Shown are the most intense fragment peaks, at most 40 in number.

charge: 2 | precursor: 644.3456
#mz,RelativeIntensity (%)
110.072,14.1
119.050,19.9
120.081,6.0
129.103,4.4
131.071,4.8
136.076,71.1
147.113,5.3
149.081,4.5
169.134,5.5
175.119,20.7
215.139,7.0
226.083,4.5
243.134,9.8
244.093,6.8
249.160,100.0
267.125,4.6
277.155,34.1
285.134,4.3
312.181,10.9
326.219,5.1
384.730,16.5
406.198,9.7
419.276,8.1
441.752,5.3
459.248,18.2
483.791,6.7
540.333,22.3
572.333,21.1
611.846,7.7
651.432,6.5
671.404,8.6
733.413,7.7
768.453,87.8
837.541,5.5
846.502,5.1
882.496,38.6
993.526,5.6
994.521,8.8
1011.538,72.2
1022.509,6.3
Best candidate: YIENPVLFHR [99%]
Modified residues: none
Molecular formula: C61H90N16O15
Theoretical neutral mass: 1286.6772 Da
Error: -0.4 ppm
Precursor neutral mass: 1286.677 Da
Stretches of unproven order: Y1-I2
Peak identities: 110.072 is H immonium, 120.081 is F immonium, 136.076 is Y immonium, 175.119 is y1, 215.139 is internal IE-CO, 226.083 is internal EN-H2O, 243.134 is internal IE, 244.093 is internal EN, 249.160 is a2, 277.155 is b2, 285.134 is internal FH, 312.181 is y2, 384.730 is y6(2+), 406.198 is b3, 441.752 is y7(2+), 459.248 is y3, 572.333 is y4, 671.404 is y5, 768.453 is y6, 882.496 is y7, 993.526 is y8-H2O, 994.521 is y8-NH3, 1011.538 is y8

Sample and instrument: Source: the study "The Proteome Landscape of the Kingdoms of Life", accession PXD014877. Sample conditions: organism: Gallus gallus; fraction: high-pH fraction 7. Proteolysis was carried out with trypsin. Fragmentation: HCD; instrument: Q Exactive.